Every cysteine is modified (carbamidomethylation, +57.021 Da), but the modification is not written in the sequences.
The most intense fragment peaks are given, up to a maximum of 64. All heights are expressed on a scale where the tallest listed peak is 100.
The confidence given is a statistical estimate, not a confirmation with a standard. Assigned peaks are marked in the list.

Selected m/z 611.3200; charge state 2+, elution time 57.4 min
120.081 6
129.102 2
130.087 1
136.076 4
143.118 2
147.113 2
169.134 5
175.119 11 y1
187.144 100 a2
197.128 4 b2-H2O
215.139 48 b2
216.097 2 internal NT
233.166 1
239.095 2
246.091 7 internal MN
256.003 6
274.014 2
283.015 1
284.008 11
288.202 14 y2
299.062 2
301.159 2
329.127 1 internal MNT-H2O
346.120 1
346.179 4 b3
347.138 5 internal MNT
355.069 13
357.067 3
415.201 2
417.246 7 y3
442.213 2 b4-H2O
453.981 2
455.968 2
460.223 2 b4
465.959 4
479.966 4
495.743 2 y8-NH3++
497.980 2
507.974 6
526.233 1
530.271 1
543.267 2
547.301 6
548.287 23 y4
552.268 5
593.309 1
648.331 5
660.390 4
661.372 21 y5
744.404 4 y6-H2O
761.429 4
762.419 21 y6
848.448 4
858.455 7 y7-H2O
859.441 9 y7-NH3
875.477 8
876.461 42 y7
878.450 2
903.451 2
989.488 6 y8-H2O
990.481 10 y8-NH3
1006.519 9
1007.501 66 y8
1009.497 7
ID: TLMNTIMQ(+0.98)LR, 99%
Mods: deamidation on Q8
Formula: C51H92N14O16S2
Monoisotopic mass: 1220.6257 Da
Precursor error: -0.2 ppm
Intensity explained: 74%
Bonds covered: 8 of 9
Neutral mass: 1220.625 Da

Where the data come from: This one is from Homo sapiens. The protease here was trypsin. Tandem mass spectra were obtained by HCD.